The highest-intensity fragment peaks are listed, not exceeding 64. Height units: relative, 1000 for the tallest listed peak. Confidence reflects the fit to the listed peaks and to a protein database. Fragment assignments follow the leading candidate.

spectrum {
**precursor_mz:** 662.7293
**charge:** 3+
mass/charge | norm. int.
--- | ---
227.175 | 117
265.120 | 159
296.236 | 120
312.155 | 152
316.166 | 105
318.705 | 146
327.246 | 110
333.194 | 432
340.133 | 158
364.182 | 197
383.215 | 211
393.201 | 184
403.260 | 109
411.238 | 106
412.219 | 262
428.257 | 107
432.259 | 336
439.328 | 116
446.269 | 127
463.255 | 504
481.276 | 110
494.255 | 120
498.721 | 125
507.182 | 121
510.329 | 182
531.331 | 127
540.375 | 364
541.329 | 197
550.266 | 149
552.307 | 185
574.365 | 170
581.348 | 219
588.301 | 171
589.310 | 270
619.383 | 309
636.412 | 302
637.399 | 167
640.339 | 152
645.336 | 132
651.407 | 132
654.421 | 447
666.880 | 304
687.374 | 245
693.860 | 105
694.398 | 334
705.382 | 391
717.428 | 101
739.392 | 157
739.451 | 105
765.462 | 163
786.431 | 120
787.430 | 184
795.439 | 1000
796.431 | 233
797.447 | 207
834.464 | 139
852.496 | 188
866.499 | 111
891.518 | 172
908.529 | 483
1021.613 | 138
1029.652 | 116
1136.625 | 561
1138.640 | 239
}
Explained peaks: [(333.194, "y2 +WK"), (432.259, "y3 +V"), (531.331, "y4 +V"), (694.398, "y5 +Y"), (795.439, "y6 +T"), (908.529, "y7 +L"), (1021.613, "y8 +I"), (1136.625, "y9 +D"), (666.880, "y11^2 +PV"), (227.175, "b2 +II"), (439.328, "b4 +IV"), (540.375, "b5 +T"), (654.421, "b6 +N"), (316.166, "y2-NH3"), (636.412, "b6-H2O"), (637.399, "b6-NH3"), (312.155, "int PVD"), (412.219, "int VTNP"), (463.255, "int TYVV")]
Potential peptides:
1) IIIVTNPVDILTYVVWK (near certain)
Mods: none
Elemental formula: C97H156N20O24
Cleavages seen: 12 of 16
Protein: L-lactate dehydrogenase C chain (Ldhc, P00342)
Protein positions: 133-149
Protein's organism: Mus musculus
Observed mass: 1985.166 Da

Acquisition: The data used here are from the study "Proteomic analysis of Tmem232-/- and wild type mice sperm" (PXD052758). Organism: Mus musculus. Sample details: material: sperm from caudal epididymis; time: 8 weeks old; multiplexed genotypes: Tmem232 knockout and wild type. The peptides result from digestion with trypsin. Run on timsTOF Pro. Peaks come from MaxQuant's processed lists, in which most multiply charged fragments are given as 1+.